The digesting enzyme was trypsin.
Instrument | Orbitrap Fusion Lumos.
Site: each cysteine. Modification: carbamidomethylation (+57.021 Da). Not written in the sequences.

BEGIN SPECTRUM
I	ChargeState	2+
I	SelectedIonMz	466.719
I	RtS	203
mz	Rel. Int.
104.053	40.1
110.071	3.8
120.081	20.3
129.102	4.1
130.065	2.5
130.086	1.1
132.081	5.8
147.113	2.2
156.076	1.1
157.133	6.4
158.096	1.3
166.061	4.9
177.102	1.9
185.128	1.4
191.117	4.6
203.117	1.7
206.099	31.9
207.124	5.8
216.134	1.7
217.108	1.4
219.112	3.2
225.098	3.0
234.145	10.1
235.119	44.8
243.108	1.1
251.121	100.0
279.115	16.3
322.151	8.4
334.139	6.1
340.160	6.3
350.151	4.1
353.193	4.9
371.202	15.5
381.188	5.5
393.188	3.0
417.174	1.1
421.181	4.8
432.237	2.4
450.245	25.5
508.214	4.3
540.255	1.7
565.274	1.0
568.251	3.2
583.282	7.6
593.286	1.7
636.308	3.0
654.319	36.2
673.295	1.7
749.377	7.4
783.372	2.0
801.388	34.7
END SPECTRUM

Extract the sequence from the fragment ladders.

The precursor's neutral mass is 931.423 Da, given m/z 466.719 and charge 2+.

The y series goes from the C-terminus, and its starting value is water plus a proton (19.018):
y1 147.113: +128.095 = K
y2 234.145: +87.032 = S
y3 371.202: +137.057 = H
y5 583.282: +212.080 = a gap (could be D + P, in either order)
y6 654.319: +71.037 = A
y7 801.388: +147.069 = F
From the last y ion to the intact peptide (MH+): 131.04 = M

b ions read from the N-terminal end; the starting point is a proton (1.007):
b2 279.115: +278.108 = a gap (could be D + Y, or F + M, in either order)
b3 350.151: +71.036 = A

These singly charged ions give only part of the sequence: MFA<gap 212.080>HSK.

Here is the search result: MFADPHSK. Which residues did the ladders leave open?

212.080 Da is DP, whose residues add up to 212.080.
Total: 931.422 Da calculated, 931.423 Da from the precursor.

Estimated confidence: almost certain, 99%
Annotated peaks: imm M 104.053; imm H 110.071; imm F 120.081; y1-H2O 129.102; y1-NH3 130.086; y1 147.113; internal FA-CO 191.117; internal PH-CO 207.124; y2-H2O 216.134; internal FA 219.112; internal HS 225.098; y2 234.145; internal PH 235.119; a2 251.121; b2 279.115; internal PHS 322.151; internal FAD 334.139; b3 350.151; y3-H2O 353.193; y3 371.202; internal ADPH 421.181; y4-H2O 450.245; y5-H2O 565.274; y5 583.282; y6-H2O 636.308; y6 654.319; y7-H2O 783.372; y7 801.388